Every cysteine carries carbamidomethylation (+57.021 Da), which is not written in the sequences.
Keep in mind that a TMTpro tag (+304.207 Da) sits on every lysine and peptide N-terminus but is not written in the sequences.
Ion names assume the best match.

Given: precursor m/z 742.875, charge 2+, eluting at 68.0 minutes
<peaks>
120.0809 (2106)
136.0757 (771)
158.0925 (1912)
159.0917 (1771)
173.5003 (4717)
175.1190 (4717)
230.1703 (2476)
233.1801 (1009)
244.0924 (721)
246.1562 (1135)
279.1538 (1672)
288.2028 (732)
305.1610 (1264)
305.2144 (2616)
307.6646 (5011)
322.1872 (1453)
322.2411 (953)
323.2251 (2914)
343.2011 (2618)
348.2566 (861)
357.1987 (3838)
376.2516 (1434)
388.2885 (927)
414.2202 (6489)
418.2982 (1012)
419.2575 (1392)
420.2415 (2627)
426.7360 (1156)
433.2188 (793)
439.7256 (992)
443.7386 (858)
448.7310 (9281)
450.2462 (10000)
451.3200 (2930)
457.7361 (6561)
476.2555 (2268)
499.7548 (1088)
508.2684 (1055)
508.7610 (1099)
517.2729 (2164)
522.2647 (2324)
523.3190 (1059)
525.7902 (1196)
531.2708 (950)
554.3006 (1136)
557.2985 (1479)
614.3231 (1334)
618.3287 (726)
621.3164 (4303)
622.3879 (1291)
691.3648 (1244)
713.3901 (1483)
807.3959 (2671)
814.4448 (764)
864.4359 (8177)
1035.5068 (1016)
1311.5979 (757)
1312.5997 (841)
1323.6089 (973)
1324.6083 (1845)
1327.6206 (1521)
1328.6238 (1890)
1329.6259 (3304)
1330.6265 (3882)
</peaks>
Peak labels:
| m/z | ion |
|---|---|
| 175.1190 | y1 +R |
| 322.1872 | y2 +F |
| 450.2462 | y3 +Q |
| 864.4359 | y6 +WID |
| 419.2575 | b1 +N |
| 621.3164 | b3 +SD |
| 807.3959 | b4 +W |
| 1035.5068 | b6 +ID |
| 158.0925 | y1-17 |
| 305.1610 | y2-17 |
| 433.2188 | y3-17 |
| 120.0809 | F immonium |
| 159.0917 | W immonium |
| 305.2144 | cleaved tag |
Rank 1: NSDWIDQFR (99%)
Molecular formula: C60[13C]7H98N16[15N]2O20
Calculated monoisotopic mass: 1483.7380 Da
Backbone bonds with an ion: 6 of 8
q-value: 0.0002

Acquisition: The material is from Rattus norvegicus. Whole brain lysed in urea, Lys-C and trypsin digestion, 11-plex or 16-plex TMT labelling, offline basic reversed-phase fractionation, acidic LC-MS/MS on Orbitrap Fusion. Sample conditions: material: whole brain. The sample was digested using trypsin. Mass spectrometer: Orbitrap Fusion. Fragmentation method: HCD.